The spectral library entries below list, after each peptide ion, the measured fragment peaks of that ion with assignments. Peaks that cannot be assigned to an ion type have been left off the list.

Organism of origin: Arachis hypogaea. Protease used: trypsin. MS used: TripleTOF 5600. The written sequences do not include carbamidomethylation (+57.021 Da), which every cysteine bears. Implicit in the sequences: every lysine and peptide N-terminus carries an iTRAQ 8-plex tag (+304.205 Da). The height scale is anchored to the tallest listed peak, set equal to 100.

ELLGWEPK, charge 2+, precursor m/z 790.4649
> 305.209(24) [whole tag]
> 406.256(11) [a1]
> 434.249(84) [b1]
> 451.314(36) [y1]
> 547.333(54) [b2]
> 548.368(100) [y2]
> 632.429(9) [a3]
> 660.399(14) [y3-17]
> 660.432(22) [b3]
> 677.417(7) [y3]
> 717.444(21) [b4]
> 902.502(8) [y5-18]
> 903.518(16) [b5]
> 920.511(26) [y5]
> 1032.579(48) [b6]
> 1033.612(10) [y6]
Est. probability: 0.99

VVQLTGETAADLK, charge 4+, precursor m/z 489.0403
> 404.280(53) [b1]
> 451.309(100) [y1]
> 503.356(29) [b2]
> 564.412(14) [y2]
> 631.404(28) [b3]
> 679.423(12) [y3]
> 750.459(9) [y4]
> 821.506(8) [y5]
> 845.539(7) [b5]
> 1031.599(7) [b7]
> 1114.633(8) [b8-18]
Est. probability: 0.99